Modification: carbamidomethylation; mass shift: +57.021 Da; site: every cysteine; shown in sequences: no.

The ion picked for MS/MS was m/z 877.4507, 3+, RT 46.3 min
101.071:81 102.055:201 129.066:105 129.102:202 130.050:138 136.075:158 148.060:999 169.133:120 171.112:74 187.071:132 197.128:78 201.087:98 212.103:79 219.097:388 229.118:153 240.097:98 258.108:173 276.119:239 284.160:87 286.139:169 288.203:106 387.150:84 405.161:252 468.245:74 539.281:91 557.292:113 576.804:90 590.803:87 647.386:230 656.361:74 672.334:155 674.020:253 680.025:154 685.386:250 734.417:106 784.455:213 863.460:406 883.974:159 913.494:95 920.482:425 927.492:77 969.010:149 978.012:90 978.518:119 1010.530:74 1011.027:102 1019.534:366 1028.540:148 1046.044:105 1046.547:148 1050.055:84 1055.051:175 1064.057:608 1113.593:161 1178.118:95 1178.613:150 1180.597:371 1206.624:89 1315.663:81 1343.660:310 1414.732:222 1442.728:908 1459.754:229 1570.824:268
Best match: LRTYLSEGPYYVKPVSTTAVEGAE, 0.99
PTMs: none
Formula: C119H184N28O39
Theoretical neutral mass: 2629.3275 Da
Precursor error: +1.0 ppm
Matched intensity: 80%
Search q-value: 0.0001
Protein match: 26S proteasome non-ATPase regulatory subunit 5 (PSMD5, Q16401)
Location: 481-504
Species: Homo sapiens
Observed mass: 2629.330 Da
Order not fixed by the main ion series: L1-L5, P9-Y10, P14-V15
What each peak is:
mz,ion
148.060,y1
1442.728,b12
1064.057,b19++
920.482,b8
863.460,b7
219.097,y2
1180.597,b10
1019.534,b18-H2O++
1343.660,b11
1570.824,b13
405.161,y4
276.119,y3
647.386,b5
1414.732,a12
102.055,E immonium
1055.051,b19-H2O++
258.108,y3-H2O
286.139,int VEG
1113.593,b20++
883.974,b15++
136.075,Y immonium
672.334,b11++
229.118,int VE
1178.613,b21++ 13C
969.010,b17-H2O++
1028.540,b18++
130.050,y1-H2O
187.071,int EG
169.133,int PV-CO
978.518,b17++ 13C
557.292,int PVSTTA
734.417,b6
129.066,int GA
201.087,y2-H2O
1178.118,b21++
978.012,b17++
1206.624,b22++
284.160,int PVS
590.803,b10++
387.150,y4-H2O
1315.663,p++
101.071,int GA-CO
197.128,int PV
927.492,b16++
171.112,int AV

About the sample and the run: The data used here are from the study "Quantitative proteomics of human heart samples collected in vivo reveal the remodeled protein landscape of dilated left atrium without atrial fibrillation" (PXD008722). The specimen is from Homo sapiens. The sample: material: right atrium biopsy; clinical group: mitral valve regurgitation; fraction: 12. Digestion: trypsin. Fragmentation by HCD; spectra measured on Q Exactive.